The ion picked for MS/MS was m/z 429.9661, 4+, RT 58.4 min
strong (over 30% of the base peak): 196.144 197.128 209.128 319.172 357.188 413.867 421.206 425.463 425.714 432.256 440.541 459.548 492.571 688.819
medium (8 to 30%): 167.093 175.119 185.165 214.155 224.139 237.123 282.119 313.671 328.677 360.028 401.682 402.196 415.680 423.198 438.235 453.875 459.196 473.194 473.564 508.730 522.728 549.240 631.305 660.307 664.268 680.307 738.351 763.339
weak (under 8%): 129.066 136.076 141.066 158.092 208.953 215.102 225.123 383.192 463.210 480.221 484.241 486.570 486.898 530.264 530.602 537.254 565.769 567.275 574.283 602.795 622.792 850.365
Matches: {"QLVDNYRDSH[Carbamidomethyl]LGSR": "70%", "QLVDNYRD[Carbamidomethyl]SHLGSR": "20%"}
Too few site-determining ions to place the modification firmly.
Measured neutral mass: 1715.835 Da
Peak annotations for the first candidate: 459.548 y11+++; 492.571 y12+++; 425.463 precursor-H2O++++; 425.714 precursor-NH3++++; 432.256 y4; 319.172 y3; 357.188 y6++; 421.206 y10+++; 688.819 y11++; 631.305 y10++; 224.139 b2-H2O; 175.119 y1; 438.235 b4-H2O; 313.671 y5++; 214.155 a2; 680.307 y11-NH3++; 549.240 int(DNYR); 738.351 y12++; 282.119 int(SH[Carbamidomethyl]); 565.769 y9-NH3++; 136.076 Y immonium; 574.283 y9++; 383.192 y9+++; 537.254 b9-H2O++; 484.241 y8-NH3++; 530.602 y13+++ isotope; 622.792 y10-NH3++; 530.264 y13+++; 225.123 b2-NH3; 158.092 y1-NH3; 215.102 int(VD)

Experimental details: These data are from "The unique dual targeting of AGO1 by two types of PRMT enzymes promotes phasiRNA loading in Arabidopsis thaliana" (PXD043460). Biological source: Arabidopsis thaliana. Sample conditions: extract: in-gel trypsin digest. Enzyme used for proteolysis: trypsin. Acquisition instrument: Q Exactive.